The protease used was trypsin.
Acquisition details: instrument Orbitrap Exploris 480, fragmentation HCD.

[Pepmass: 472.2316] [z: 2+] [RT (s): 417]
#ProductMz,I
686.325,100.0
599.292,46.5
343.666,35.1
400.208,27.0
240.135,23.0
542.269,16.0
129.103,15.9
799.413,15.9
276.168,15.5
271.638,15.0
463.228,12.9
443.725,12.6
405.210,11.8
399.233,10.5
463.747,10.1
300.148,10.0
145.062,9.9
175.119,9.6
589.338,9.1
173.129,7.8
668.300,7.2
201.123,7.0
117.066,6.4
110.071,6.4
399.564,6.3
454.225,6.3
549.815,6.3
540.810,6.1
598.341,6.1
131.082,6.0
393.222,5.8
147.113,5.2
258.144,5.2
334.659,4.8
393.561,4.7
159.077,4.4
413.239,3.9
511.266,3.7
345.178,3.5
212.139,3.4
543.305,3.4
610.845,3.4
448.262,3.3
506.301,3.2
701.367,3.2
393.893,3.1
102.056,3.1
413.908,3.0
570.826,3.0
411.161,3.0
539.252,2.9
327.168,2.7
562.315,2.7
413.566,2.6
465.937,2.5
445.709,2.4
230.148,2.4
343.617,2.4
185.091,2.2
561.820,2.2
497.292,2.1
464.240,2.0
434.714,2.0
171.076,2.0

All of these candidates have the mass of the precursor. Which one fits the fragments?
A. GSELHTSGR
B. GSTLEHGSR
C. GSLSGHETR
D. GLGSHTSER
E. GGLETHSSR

C, which is GSLSGHETR.

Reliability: highly likely, 90%
Identified fragments: 686.325 [y(6)] | 599.292 [y(5)] | 343.666 [y(6)^2+] | 400.208 [y(7)^2+] | 240.135 [b(3)-18] | 542.269 [y(4)] | 799.413 [y(7)] | 276.168 [y(2)] | 271.638 [y(4)^2+] | 463.228 [p-18^2+] | 443.725 [y(8)^2+] | 405.210 [y(3)] | 300.148 [y(5)^2+] | 145.062 [b(2)] | 175.119 [y(1)] | 173.129 [SL-28 internal] | 668.300 [b(7)] | 201.123 [SL internal] | 117.066 [a(2)] | 110.071 [imm. H] | 258.144 [b(3)] | 334.659 [b(7)^2+] | 511.266 [a(6)] | 345.178 [b(4)] | 102.056 [imm. E] | 411.161 [SGHE internal] | 539.252 [b(6)] | 327.168 [b(4)-18] | 230.148 [a(3)] | 434.714 [y(8)-18^2+]